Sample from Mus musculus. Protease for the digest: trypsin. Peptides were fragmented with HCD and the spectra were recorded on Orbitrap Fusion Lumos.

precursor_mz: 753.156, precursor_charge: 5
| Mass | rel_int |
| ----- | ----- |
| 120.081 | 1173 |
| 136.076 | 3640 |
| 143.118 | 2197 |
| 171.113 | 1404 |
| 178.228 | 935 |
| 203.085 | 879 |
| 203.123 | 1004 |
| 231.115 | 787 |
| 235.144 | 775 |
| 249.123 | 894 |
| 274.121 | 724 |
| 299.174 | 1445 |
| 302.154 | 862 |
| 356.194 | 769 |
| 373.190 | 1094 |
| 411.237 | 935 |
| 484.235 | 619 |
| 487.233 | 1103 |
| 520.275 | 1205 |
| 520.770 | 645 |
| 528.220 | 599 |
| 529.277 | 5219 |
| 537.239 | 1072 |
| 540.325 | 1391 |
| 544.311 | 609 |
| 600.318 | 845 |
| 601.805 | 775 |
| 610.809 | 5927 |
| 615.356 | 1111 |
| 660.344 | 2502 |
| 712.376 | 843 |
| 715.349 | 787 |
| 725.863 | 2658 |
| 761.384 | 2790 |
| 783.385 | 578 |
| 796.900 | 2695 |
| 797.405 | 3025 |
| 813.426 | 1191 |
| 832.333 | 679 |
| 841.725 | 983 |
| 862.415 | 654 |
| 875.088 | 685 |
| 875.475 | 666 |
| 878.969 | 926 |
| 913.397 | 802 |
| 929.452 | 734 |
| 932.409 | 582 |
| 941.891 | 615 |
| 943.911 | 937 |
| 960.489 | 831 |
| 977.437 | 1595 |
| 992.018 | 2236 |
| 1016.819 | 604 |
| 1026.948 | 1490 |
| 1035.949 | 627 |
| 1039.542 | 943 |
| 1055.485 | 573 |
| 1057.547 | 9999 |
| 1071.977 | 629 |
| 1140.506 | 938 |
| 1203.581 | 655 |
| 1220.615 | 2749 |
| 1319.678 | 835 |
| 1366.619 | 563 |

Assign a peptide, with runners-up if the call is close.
{"AVQGMLDFDYVC[+57.0215]SRDEPSVAAMVYPFTGDHKQK": "99%"}

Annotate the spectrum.
540.33: y4 | 712.38: y6 | 813.43: y7 | 960.49: y8 | 1057.55: y9 | 529.28: y9++ | 1220.62: y10 | 610.81: y10++ | 1319.68: y11 | 660.34: y11++ | 725.86: y12++ | 761.38: y13++ | 796.90: y14++ | 841.73: y22+++ | 171.11: b2 | 299.17: b3 | 356.19: b4 | 487.23: b5 | 600.32: b6 | 715.35: b7 | 862.42: b8 | 977.44: b9 | 1140.51: b10 | 943.91: b16++ | 1035.95: b18++ | 1039.54: y9-H2O | 520.28: y9-H2O++ | 520.77: y9-NH3++ | 1203.58: y10-NH3 | 601.81: y10-H2O++ | 1026.95: b18-H2O++ | 143.12: a2 | 203.09: int(AM) | 203.12: int(MV-CO) | 231.12: int(MV) | 249.12: int(FT) | 274.12: int(AAM) | 302.15: int(GML) | 373.19: int(VAAM) | 120.08: imm F | 136.08: imm Y | 797.41: y14++ M+1